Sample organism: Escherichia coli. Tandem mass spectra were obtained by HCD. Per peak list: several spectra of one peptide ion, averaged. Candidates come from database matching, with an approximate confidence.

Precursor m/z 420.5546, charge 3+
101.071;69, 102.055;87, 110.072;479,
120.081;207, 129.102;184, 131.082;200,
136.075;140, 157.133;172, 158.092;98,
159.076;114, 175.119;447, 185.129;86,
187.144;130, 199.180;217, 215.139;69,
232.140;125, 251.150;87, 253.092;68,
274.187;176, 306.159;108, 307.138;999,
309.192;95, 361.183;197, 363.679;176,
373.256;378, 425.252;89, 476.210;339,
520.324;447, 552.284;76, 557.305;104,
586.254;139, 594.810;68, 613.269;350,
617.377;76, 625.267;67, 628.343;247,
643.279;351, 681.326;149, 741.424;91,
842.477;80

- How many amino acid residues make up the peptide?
  11 residues long.

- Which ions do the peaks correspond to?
  175.119 -> y1 +R | 274.187 -> y2 +V | 373.256 -> y3 +V | 520.324 -> y4 +F | 617.377 -> y5 +P | 309.192 -> y5²⁺ | 594.810 -> y10²⁺ | 586.254 -> b5 | 643.279 -> b6 +G | 625.267 -> b6-H2O | 158.092 -> a2 | 102.055 -> immonium E | 120.081 -> immonium F

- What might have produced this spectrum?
  #1 ANREDGPFVVR (prob. 0.99)

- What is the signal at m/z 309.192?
  The signal at m/z 309.192 is annotated y5²⁺: the last 5 residues (PFVVR), charge 2+.

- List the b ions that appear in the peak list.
  b5 and b6.